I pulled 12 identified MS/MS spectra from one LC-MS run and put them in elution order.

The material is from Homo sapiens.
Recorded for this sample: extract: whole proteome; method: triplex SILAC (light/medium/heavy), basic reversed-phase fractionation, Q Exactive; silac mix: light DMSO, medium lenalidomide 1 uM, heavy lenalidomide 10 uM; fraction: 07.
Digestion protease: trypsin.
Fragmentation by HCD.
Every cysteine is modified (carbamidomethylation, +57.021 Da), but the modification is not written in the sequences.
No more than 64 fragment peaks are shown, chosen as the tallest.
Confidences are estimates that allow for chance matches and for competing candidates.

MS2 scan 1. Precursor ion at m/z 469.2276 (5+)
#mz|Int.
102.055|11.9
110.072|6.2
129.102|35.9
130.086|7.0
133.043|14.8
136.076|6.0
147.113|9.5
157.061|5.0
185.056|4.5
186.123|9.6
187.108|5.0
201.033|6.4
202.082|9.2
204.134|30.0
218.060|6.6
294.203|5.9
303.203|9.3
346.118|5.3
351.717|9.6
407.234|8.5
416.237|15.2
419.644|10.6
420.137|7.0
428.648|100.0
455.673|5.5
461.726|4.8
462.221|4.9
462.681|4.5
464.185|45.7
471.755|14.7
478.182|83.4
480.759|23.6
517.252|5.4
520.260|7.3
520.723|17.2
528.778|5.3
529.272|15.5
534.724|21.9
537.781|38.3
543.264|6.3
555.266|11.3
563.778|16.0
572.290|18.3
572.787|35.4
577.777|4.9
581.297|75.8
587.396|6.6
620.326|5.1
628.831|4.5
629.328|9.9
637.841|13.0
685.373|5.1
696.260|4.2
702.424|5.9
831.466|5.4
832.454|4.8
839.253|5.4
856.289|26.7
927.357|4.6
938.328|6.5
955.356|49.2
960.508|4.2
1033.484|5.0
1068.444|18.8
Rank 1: CGQEEHDVLLSNEEDRKVGK [secure]
Marked peaks: y1 = 147.113 | y2 = 204.134 | y3 = 303.203 | y5 = 587.396 | y5^2 = 294.203 | y6 = 702.424 | y6^2 = 351.717 | y7 = 831.466 | y7^2 = 416.237 | y8 = 960.508 | y8^2 = 480.759 | y9^2 = 537.781 | y10^2 = 581.297 | y11^2 = 637.841 | b2 = 218.060 | b3 = 346.118 | b7 = 856.289 | b7^2 = 428.648 | b8 = 955.356 | b8^2 = 478.182 | b9 = 1068.444 | b9^2 = 534.724 | y1-H2O = 129.102 | y1-NH3 = 130.086 | y2-H2O = 186.123 | y2-NH3 = 187.108 | y7-H2O^2 = 407.234 | y8-H2O^2 = 471.755 | y9-H2O^2 = 528.778 | y9-NH3^2 = 529.272 | y10-H2O^2 = 572.290 | y10-NH3^2 = 572.787 | y11-H2O^2 = 628.831 | y11-NH3^2 = 629.328 | y12-H2O^2 = 685.373 | b7-H2O^2 = 419.644 | b7-NH3^2 = 420.137 | b8-NH3 = 938.328 | a1 = 133.043 | a8 = 927.357 | SN internal = 202.082 | imm. E = 102.055 | imm. H = 110.072

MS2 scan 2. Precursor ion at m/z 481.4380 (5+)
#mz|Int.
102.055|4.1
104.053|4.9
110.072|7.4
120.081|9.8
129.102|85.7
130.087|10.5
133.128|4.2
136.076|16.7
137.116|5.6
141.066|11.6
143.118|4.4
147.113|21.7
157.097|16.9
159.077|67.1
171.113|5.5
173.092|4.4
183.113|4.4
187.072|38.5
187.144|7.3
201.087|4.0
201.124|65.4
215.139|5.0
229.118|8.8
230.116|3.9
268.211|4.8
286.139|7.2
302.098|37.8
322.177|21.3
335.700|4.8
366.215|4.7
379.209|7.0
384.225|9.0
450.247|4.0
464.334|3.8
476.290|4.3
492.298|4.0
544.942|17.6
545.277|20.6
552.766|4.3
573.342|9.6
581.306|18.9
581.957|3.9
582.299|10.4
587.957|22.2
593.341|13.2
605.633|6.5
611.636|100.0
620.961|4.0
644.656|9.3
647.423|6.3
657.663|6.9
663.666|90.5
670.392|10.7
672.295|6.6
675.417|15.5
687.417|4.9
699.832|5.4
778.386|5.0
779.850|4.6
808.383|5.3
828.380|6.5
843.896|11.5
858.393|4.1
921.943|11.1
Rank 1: DADIGVAEAERDAGIREAECKK [probable]
Marked peaks: y1 = 147.113 | y10^2 = 581.306 | y14^3 = 544.942 | y15^3 = 587.957 | y16^3 = 611.636 | y17^3 = 644.656 | y18^3 = 663.666 | b2 = 187.072 | b3 = 302.098 | y1-H2O = 129.102 | y1-NH3 = 130.087 | a2 = 159.077 | IG-CO internal = 143.118 | GV internal = 157.097 | IG internal = 171.113 | AE-CO internal = 173.092 | AE internal = 201.087 | DI-CO internal = 201.124 | DI internal = 229.118 | DIG internal = 286.139 | imm. E = 102.055 | y14^3 M+1 = 545.277

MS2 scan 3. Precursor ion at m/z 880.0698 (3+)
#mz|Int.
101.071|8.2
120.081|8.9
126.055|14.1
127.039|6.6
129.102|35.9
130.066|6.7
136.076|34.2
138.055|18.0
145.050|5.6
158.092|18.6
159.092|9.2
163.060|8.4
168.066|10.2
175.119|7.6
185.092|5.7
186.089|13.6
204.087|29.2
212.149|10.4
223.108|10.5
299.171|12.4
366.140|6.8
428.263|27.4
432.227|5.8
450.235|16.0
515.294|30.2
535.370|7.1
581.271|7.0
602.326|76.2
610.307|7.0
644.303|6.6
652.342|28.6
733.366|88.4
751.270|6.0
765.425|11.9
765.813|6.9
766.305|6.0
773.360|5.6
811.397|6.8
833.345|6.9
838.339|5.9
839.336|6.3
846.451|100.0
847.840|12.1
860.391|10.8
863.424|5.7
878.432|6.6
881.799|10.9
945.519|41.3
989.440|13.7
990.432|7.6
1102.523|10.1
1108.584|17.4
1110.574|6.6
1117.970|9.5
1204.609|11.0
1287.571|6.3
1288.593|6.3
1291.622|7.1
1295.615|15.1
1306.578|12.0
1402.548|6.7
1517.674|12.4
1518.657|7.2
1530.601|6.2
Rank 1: SYKAPYTCGGDSDQYVLMSSPVGR [probable]
Marked peaks: y1 = 175.119 | y4 = 428.263 | y5 = 515.294 | y6 = 602.326 | y7 = 733.366 | y8 = 846.451 | y9 = 945.519 | y10 = 1108.584 | b4 = 450.235 | b7 = 811.397 | b13 = 1402.548 | b14^2 = 765.813 | y1-NH3 = 158.092 | y11-NH3^2 = 610.307 | b4-H2O = 432.227 | b15-H2O^2 = 838.339 | a2 = 223.108 | SP internal = 185.092 | imm. Q = 101.071 | imm. Y = 136.076

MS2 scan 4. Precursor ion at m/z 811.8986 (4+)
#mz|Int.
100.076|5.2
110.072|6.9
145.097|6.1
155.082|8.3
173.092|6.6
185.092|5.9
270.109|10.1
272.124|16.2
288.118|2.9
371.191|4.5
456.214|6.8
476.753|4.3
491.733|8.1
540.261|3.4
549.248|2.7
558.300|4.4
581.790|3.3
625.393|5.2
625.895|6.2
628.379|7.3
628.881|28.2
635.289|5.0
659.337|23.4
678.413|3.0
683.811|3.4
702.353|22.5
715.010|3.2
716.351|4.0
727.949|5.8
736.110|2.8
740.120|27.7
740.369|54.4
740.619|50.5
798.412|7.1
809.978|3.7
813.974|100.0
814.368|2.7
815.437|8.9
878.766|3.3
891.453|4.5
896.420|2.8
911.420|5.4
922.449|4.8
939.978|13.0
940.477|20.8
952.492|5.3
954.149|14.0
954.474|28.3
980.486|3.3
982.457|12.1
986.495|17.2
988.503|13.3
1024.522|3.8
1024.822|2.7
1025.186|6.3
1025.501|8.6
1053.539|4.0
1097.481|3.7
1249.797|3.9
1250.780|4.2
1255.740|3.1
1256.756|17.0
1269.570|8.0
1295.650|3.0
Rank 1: ATDPPESTRQDAPPWGSGVELTHLGSPSAQR [probable]
Marked peaks: y5 = 558.300 | y7 = 702.353 | y8 = 815.437 | y9 = 952.492 | y9^2 = 476.753 | y10 = 1053.539 | y12 = 1295.650 | y16^2 = 798.412 | y17^2 = 891.453 | y18^2 = 939.978 | y19^2 = 988.503 | y19^3 = 659.337 | y25^3 = 878.766 | y27^3 = 954.149 | y28^3 = 986.495 | y28^4 = 740.120 | y29^3 = 1024.822 | b2 = 173.092 | b3 = 288.118 | b12 = 1269.570 | b12^2 = 635.289 | b13^2 = 683.811 | b26^3 = 896.420 | b2-H2O = 155.082 | b3-H2O = 270.109 | a2 = 145.097 | SPS internal = 272.124 | imm. H = 110.072 | y28^4 M+1 = 740.369 | y28^4 M+2 = 740.619 | y18^2 M+1 = 940.477

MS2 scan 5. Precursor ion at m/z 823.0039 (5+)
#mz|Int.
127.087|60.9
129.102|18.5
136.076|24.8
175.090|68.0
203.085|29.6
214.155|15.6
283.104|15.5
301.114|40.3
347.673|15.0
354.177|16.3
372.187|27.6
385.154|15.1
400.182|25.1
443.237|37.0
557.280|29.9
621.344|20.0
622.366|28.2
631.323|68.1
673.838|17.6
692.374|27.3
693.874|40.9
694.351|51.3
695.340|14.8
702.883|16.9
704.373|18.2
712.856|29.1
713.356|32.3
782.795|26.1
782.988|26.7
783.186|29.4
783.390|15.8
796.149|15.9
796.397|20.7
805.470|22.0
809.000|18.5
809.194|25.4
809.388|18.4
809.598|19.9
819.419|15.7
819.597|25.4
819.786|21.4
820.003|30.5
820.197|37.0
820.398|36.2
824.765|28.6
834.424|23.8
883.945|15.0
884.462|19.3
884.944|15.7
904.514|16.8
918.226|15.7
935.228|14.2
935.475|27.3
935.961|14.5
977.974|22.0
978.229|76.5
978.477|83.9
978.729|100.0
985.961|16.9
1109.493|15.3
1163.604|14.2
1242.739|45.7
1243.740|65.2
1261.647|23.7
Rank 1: AMGDAEIKDGERLPLAVKDMGSCEIYPQTIQHNPNGR [probable]
Marked peaks: y4 = 443.237 | y5 = 557.280 | y6^2 = 347.673 | y8 = 935.475 | y11 = 1261.647 | y11^2 = 631.323 | y12^2 = 712.856 | y17^2 = 985.961 | b2 = 203.085 | b16^2 = 834.424 | a2 = 175.090 | precursor-NH3^5 = 819.597 | imm. Y = 136.076 | y12^2 M+1 = 713.356

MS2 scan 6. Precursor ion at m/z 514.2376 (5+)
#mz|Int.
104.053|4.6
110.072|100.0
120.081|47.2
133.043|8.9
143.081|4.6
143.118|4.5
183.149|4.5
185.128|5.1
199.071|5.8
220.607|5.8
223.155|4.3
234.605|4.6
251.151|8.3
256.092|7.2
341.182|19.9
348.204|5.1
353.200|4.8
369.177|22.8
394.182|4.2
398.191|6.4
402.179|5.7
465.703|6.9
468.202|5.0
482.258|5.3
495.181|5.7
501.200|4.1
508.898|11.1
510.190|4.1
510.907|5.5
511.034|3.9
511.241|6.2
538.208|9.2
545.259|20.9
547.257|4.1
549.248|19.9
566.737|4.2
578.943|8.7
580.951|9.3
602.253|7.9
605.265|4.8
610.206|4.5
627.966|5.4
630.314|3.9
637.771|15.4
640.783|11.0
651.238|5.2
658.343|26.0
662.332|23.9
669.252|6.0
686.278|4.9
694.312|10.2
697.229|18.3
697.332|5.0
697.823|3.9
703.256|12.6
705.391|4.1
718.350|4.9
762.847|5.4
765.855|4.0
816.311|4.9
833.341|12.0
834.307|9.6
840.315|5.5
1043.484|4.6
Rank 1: CGIHSMFPLHLAALNAHSDCCR [secure]
Marked peaks: y3 = 495.181 | y4 = 610.206 | y5 = 697.229 | y6 = 834.307 | y8^2 = 510.190 | y9^2 = 566.737 | y10^2 = 602.253 | y11^2 = 637.771 | y12^2 = 694.312 | y13^2 = 762.847 | y13^3 = 508.898 | y15^3 = 578.943 | y16^3 = 627.966 | b4 = 468.202 | b4^2 = 234.605 | b6 = 686.278 | b7 = 833.341 | b8^2 = 465.703 | b9 = 1043.484 | b10^3 = 394.182 | b13^2 = 718.350 | a1 = 133.043 | AA internal = 143.081 | LA internal = 185.128 | IH-CO internal = 223.155 | IH internal = 251.151 | PLH internal = 348.204 | imm. M = 104.053 | imm. H = 110.072 | imm. F = 120.081

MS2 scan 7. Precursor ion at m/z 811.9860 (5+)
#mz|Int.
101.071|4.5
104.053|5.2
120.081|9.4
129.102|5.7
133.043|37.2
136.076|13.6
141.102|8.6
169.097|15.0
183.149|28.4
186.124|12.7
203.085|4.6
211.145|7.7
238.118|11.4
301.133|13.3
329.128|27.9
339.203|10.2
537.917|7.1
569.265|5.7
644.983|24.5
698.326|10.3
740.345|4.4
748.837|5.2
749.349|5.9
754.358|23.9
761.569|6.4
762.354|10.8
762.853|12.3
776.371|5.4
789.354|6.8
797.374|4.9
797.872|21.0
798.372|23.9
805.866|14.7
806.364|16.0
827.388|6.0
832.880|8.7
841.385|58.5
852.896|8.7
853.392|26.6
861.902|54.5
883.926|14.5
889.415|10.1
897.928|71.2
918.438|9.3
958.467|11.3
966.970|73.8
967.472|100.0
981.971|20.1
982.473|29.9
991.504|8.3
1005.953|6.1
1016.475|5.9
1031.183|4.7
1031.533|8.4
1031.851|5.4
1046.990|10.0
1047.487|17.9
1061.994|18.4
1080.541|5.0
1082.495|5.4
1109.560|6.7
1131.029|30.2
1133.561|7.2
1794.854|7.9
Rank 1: MADDNKLFREEFNALPACPIQATCEAASKEENKEK picked at isotope +1 [probable]
Marked peaks: y8 = 991.504 | y13^2 = 762.354 | y14^2 = 797.872 | y15^2 = 861.902 | y16^2 = 918.438 | y17^2 = 966.970 | y17^3 = 644.983 | y18^2 = 1046.990 | y18^3 = 698.326 | y19^2 = 1082.495 | y20^2 = 1131.029 | y20^3 = 754.358 | b2 = 203.085 | b13^2 = 805.866 | b14^2 = 841.385 | b15 = 1794.854 | b15^2 = 897.928 | b17^2 = 981.971 | b18^2 = 1061.994 | y1-H2O = 129.102 | y14-NH3^2 = 789.354 | y15-H2O^2 = 852.896 | y15-NH3^2 = 853.392 | b15-NH3^2 = 889.415 | PA-CO internal = 141.102 | PA internal = 169.097 | LP-CO internal = 183.149 | LP internal = 211.145 | PAC internal = 329.128 | PIQ internal = 339.203 | imm. Q = 101.071 | imm. M = 104.053 | imm. F = 120.081 | imm. C(cam) = 133.043 | y13^2 M+1 = 762.853 | y14^2 M+1 = 798.372 | b13^2 M+1 = 806.364 | y17^2 M+1 = 967.472 | b17^2 M+1 = 982.473 | y18^2 M+1 = 1047.487

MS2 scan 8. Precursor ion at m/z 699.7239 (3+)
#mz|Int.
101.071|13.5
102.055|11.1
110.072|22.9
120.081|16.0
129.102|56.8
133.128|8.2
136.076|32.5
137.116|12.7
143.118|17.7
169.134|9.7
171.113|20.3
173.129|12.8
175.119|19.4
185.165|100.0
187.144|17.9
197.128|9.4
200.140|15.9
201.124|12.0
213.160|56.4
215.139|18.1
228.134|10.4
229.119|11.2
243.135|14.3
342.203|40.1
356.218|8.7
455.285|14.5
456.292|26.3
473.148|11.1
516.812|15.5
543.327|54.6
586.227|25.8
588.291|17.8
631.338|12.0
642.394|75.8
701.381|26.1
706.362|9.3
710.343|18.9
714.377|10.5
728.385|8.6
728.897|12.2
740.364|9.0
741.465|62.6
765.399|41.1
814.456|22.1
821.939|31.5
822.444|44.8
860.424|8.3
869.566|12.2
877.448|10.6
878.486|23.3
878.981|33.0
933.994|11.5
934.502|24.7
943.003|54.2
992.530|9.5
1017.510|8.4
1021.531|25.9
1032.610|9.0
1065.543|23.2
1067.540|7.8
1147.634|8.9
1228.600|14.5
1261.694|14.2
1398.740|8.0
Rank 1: LVELLMHNDYKVVSPALR [secure]
Marked peaks: y1 = 175.119 | y4 = 456.292 | y5 = 543.327 | y6 = 642.394 | y7 = 741.465 | y8 = 869.566 | y9 = 1032.610 | y9^2 = 516.812 | y10 = 1147.634 | y11 = 1261.694 | y11^2 = 631.338 | y12 = 1398.740 | y13^2 = 765.399 | y14^2 = 821.939 | y15^2 = 878.486 | y16^2 = 943.003 | y17^2 = 992.530 | b2 = 213.160 | b3 = 342.203 | b4 = 455.285 | b9 = 1065.543 | b10 = 1228.600 | b12^2 = 728.385 | y16-H2O^2 = 933.994 | y16-NH3^2 = 934.502 | a2 = 185.165 | VE-CO internal = 201.124 | EL-CO internal = 215.139 | VE internal = 229.119 | EL internal = 243.135 | ELL internal = 356.218 | imm. E = 102.055 | imm. H = 110.072 | imm. Y = 136.076 | y14^2 M+1 = 822.444 | y15^2 M+1 = 878.981

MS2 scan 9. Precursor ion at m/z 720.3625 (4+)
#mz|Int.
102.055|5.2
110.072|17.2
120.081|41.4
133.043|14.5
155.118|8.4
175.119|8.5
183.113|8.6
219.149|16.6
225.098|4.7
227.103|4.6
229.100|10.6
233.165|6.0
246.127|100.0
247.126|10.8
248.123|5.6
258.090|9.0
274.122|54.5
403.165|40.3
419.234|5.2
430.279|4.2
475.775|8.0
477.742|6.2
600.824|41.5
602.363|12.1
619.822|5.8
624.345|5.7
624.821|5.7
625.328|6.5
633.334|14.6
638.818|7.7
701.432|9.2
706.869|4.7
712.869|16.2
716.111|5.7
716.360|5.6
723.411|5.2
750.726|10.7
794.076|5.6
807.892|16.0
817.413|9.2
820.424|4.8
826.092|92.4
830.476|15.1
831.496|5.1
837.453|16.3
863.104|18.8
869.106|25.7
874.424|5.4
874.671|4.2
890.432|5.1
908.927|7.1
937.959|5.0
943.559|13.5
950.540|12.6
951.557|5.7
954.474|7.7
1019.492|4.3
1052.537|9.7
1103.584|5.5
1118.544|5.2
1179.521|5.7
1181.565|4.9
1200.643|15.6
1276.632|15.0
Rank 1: CLEPEGAAELRLDSHPCLEVTAAALR [probable]
Marked peaks: y1 = 175.119 | y4 = 430.279 | y6 = 602.363 | y7 = 701.432 | y8 = 830.476 | y9 = 943.559 | y10 = 1103.584 | y11 = 1200.643 | y11^2 = 600.824 | y13^2 = 712.869 | y21^3 = 750.726 | y23^3 = 826.092 | y23^4 = 619.822 | y24^3 = 869.106 | b2 = 274.122 | b3 = 403.165 | a1 = 133.043 | a2 = 246.127 | SH internal = 225.098 | EP internal = 227.103 | PC internal = 258.090 | imm. E = 102.055 | imm. H = 110.072

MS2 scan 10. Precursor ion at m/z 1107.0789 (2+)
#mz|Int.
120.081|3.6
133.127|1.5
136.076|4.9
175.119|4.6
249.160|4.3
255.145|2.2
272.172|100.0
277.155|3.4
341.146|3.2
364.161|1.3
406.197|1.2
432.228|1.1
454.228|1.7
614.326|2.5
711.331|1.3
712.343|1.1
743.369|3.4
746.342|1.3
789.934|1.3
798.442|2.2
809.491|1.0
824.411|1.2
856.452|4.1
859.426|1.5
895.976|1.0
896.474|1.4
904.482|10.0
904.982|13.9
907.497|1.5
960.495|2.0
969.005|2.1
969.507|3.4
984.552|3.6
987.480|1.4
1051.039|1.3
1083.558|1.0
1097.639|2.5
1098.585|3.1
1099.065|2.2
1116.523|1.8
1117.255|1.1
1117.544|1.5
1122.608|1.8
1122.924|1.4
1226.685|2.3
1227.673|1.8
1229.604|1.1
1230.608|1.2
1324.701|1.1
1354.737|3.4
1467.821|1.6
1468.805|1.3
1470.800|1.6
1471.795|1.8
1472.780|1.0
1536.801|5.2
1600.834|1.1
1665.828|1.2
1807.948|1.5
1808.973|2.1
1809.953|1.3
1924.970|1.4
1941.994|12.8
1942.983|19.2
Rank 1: LYEPDQLQELKIENLDPR [secure]
Marked peaks: y1 = 175.119 | y2 = 272.172 | y5 = 614.326 | y6 = 743.369 | y7 = 856.452 | y8 = 984.552 | y9 = 1097.639 | y10 = 1226.685 | y11 = 1354.737 | y12 = 1467.821 | y13^2 = 798.442 | y15 = 1807.948 | y15^2 = 904.482 | y16^2 = 969.005 | b2 = 277.155 | b3 = 406.197 | b6 = 746.342 | b7 = 859.426 | b8 = 987.480 | b9 = 1116.523 | b10 = 1229.604 | b12 = 1470.800 | b16 = 1941.994 | y2-NH3 = 255.145 | y13-NH3^2 = 789.934 | y15-NH3^2 = 895.976 | y16-NH3^2 = 960.495 | b15-H2O^2 = 904.982 | b16-NH3 = 1924.970 | a2 = 249.160 | PDQ internal = 341.146 | PDQL internal = 454.228 | PDQLQE internal = 711.331 | imm. Y = 136.076 | y15-NH3^2 M+1 = 896.474 | y16^2 M+1 = 969.507 | b10 M+1 = 1230.608 | b12 M+1 = 1471.795 | b16 M+1 = 1942.983

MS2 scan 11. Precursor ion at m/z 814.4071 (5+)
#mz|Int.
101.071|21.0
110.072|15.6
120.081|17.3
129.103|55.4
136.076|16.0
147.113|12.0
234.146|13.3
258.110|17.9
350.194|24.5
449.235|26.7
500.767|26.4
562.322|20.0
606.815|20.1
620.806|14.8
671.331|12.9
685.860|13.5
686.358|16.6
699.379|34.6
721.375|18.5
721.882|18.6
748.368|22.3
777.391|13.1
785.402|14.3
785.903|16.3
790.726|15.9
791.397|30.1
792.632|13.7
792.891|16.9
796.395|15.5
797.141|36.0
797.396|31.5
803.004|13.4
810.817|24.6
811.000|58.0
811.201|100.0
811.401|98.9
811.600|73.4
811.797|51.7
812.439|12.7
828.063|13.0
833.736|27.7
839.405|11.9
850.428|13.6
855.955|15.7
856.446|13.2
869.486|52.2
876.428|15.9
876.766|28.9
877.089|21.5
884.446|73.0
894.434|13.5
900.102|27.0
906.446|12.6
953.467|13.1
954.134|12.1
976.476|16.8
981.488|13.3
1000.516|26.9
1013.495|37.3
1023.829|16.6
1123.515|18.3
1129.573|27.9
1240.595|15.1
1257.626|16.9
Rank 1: ELRELQDEKAELQKICEEQEQALQEMGLHLSQSK [secure]
Marked peaks: y1 = 147.113 | y2 = 234.146 | y4 = 449.235 | y5 = 562.322 | y6 = 699.379 | y6^2 = 350.194 | y8 = 869.486 | y9 = 1000.516 | y9^2 = 500.767 | y10 = 1129.573 | y11 = 1257.626 | y12^2 = 685.860 | y13^2 = 721.375 | y14^2 = 785.402 | y25^3 = 976.476 | b7 = 884.446 | b8 = 1013.495 | b10^2 = 606.815 | b11^2 = 671.331 | b14^2 = 855.955 | b19^3 = 790.726 | b20^3 = 833.736 | b21^3 = 876.428 | b22^3 = 900.102 | y1-H2O = 129.103 | y11-NH3 = 1240.595 | y11-NH3^2 = 620.806 | precursor-H2O^5 = 810.817 | precursor-NH3^5 = 811.000 | EQ internal = 258.110 | imm. Q = 101.071 | imm. H = 110.072 | y12^2 M+1 = 686.358 | y13^2 M+1 = 721.882 | y14^2 M+1 = 785.903 | precursor-NH3^5 M+1 = 811.201 | precursor-NH3^5 M+2 = 811.401 | precursor-NH3^5 M+3 = 811.600 | b21^3 M+1 = 876.766

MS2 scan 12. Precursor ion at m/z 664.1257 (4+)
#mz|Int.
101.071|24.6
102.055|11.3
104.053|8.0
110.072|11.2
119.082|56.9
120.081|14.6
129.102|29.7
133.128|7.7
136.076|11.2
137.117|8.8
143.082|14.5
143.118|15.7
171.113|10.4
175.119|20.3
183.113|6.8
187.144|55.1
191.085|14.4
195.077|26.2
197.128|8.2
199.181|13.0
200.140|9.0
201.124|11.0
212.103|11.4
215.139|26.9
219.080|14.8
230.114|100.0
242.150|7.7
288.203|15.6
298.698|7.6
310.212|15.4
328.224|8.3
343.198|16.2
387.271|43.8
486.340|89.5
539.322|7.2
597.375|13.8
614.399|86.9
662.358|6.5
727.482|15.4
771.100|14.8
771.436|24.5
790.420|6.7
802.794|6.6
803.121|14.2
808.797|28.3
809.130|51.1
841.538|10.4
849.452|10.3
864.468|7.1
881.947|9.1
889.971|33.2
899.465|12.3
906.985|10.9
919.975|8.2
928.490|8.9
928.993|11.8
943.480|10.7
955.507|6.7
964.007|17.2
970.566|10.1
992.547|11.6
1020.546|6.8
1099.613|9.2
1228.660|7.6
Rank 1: TQLTLIKQEIEKEEENLQVVLR [secure]
Marked peaks: y1 = 175.119 | y2 = 288.203 | y3 = 387.271 | y4 = 486.340 | y5 = 614.399 | y6 = 727.482 | y8 = 970.566 | y9 = 1099.613 | y10 = 1228.660 | y14^2 = 864.468 | y15^2 = 928.490 | y16^2 = 992.547 | y19^3 = 771.100 | y20^3 = 808.797 | b2 = 230.114 | b3 = 343.198 | b15^2 = 906.985 | b16^2 = 964.007 | b17^2 = 1020.546 | y5-NH3 = 597.375 | y15-NH3^2 = 919.975 | b2-H2O = 212.103 | b5-H2O = 539.322 | LT-CO internal = 187.144 | LT-H2O internal = 197.128 | LT internal = 215.139 | QL internal = 242.150 | LTL-H2O internal = 310.212 | LTL internal = 328.224 | imm. Q = 101.071 | imm. E = 102.055 | y19^3 M+1 = 771.436 | y20^3 M+1 = 809.130 | y15^2 M+1 = 928.993